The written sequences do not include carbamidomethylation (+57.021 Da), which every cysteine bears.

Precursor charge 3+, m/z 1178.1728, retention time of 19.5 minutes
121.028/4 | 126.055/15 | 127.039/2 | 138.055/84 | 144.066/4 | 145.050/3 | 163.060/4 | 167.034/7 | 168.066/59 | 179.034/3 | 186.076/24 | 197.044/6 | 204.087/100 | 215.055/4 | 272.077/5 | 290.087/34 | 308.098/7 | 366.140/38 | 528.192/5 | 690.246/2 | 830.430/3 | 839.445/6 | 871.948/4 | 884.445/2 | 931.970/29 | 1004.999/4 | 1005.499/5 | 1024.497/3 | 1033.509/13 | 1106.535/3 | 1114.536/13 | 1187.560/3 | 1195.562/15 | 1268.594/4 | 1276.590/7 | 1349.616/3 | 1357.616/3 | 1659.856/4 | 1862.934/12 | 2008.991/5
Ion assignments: none
Ranking: none found
Observed mass: 3531.497 Da

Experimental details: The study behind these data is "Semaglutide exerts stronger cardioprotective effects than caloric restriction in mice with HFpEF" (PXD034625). This one is from Mus musculus. Experimental condition: material: blood plasma. Protease: trypsin. Which fragmentation method? HCD.